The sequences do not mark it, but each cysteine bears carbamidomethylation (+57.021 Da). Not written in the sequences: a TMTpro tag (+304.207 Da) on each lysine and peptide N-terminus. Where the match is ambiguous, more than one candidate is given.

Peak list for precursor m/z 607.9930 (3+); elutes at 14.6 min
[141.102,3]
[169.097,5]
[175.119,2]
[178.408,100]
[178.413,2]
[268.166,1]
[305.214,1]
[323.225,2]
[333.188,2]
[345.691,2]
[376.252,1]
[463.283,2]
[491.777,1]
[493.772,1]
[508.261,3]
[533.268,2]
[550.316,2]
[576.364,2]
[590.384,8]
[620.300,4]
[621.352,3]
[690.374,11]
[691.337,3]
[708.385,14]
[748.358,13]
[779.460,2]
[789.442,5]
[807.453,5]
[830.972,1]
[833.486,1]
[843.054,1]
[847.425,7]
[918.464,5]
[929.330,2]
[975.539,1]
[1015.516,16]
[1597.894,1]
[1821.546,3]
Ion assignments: y1 +R (175.12), y3 +GT (333.19), y5 +AE (533.27), y6 +S (620.30), y7 +A (691.34), y8 +G (748.36), y9 +V (847.43), y10 +A (918.46), y11 +P (1015.52), y11++ (508.26), b1 +A (376.25), b2 +S (463.28), b3 +S (550.32), b4 +A (621.35), b5 +S (708.39), b6 +V (807.45), b8 +PA (975.54), b5-H2O (690.37), b6-H2O (789.44), a6 (779.46), internal PA-CO (141.10), internal PA (169.10), internal VPA (268.17), cleaved tag (305.21)
Candidate: ASSASVPAVGASAEGTR (0.99)
PTMs: only the fixed ones
Chemical formula: C69[13C]7H129N21[15N]2O28
Calculated monoisotopic mass: 1820.9553 Da
Explained intensity: 47%
Bonds covered: 14 of 16
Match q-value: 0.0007
Protein: Pantothenate kinase 2, mitochondrial (PANK2, Q9BZ23)
Protein positions: 167-183

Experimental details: Sample organism: Homo sapiens. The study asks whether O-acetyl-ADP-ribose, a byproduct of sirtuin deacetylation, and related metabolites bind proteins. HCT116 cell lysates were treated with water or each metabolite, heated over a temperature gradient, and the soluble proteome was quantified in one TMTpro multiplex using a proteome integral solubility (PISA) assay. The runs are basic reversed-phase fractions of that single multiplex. The digest was prepared with trypsin. Instrument = Orbitrap Fusion Lumos; fragmentation = HCD.